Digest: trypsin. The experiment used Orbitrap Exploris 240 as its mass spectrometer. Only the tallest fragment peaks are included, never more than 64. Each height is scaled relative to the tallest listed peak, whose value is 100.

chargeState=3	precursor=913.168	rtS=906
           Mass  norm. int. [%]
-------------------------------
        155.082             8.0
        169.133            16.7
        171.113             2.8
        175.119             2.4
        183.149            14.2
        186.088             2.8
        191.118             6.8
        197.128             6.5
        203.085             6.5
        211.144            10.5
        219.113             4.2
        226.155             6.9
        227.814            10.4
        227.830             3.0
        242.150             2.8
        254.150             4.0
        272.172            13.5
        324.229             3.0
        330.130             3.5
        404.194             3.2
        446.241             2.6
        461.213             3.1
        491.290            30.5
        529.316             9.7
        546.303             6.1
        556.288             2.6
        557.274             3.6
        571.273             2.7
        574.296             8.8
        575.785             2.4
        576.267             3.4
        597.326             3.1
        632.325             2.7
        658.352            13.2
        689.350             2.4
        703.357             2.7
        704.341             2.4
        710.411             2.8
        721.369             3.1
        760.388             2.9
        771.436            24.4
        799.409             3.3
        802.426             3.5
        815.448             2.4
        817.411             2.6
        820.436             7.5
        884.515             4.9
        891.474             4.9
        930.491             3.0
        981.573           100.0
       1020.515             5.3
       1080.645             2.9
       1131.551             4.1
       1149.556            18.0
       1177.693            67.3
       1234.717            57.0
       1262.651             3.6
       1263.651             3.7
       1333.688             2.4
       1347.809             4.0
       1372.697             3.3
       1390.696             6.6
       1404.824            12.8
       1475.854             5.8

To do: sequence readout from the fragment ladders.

The precursor at m/z 913.168 with charge 3+ has a neutral mass of 2736.482 Da.

y ions read from the C-terminal end; the starting point is water plus a proton (19.018):
y1 175.119: +156.101 = R
y2 272.172: +97.053 = P
y? 529.316: +257.144 = perhaps E + K, or R + T (order unknown)
y? 658.352: +129.036 = E
y? 771.436: +113.084 = L/I
y? 884.515: +113.079 = L/I
y? 981.573: +97.058 = P
y? 1080.645: +99.072 = V
y? 1177.693: +97.048 = P
y? 1234.717: +57.024 = G
y? 1347.809: +113.092 = L/I
y? 1404.824: +57.015 = G
y? 1475.854: +71.030 = A
MH+ exceeds the last y ion by 1261.64, corresponding to an unresolved gap

b series | from N-terminus | start H+ (1.007):
b2 219.113: +218.106 = perhaps A + F (order unknown)
b4 404.194: +185.081 = perhaps A + N, or G + Q (order unknown)
b5 461.213: +57.019 = G
b6 574.296: +113.083 = L/I
b7 721.369: +147.073 = F
b8 820.436: +99.067 = V
b9 891.474: +71.038 = A
b10 1020.515: +129.041 = E
b11 1149.556: +129.041 = E
b12 1262.651: +113.095 = L/I
b13 1333.688: +71.037 = A
b14 1390.696: +57.008 = G

Together the steps give [218.106 Da][185.081 Da]GLFVAEELAGLGPVPLLE[257.144 Da]PR, with each open stretch written as its mass. Read L as L or I.

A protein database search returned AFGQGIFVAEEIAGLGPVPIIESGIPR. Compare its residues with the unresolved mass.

The gap of 218.106 is AF, calculated 218.106.
The gap of 185.081 is GQ, calculated 185.080.
The gap of 257.144 is SGI, calculated 257.138.
Calculated mass 2736.485 Da; observed 2736.482 Da.

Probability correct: 99%
Annotation: 155.082 [internal GP] | 169.133 [internal PV-CO] | 171.113 [internal GI] | 175.119 [y1] | 183.149 [internal PI-CO] | 186.088 [internal GQ] | 191.118 [a2] | 197.128 [internal PV] | 211.144 [internal PI] | 219.113 [b2] | 242.150 [internal IAG] | 254.150 [internal GPV] | 272.172 [y2] | 324.229 [internal PII] | 330.130 [internal AEE] | 404.194 [b4] | 446.241 [internal QGIF] | 461.213 [b5] | 491.290 [y9++] | 529.316 [y5] | 546.303 [a6] | 556.288 [b6-H2O] | 557.274 [b6-NH3] | 574.296 [b6] | 597.326 [internal PIIESG] | 658.352 [y6] | 703.357 [b7-H2O] | 704.341 [b7-NH3] | 721.369 [b7] | 771.436 [y7] | 802.426 [b8-H2O] | 820.436 [b8] | 884.515 [y8] | 891.474 [b9] | 981.573 [y9] | 1020.515 [b10] | 1080.645 [y10] | 1131.551 [b11-H2O] | 1149.556 [b11] | 1177.693 [y11] | 1234.717 [y12] | 1262.651 [b12] | 1263.651 [b12 iso1] | 1333.688 [b13] | 1347.809 [y13] | 1372.697 [b14-H2O] | 1390.696 [b14] | 1404.824 [y14] | 1475.854 [y15]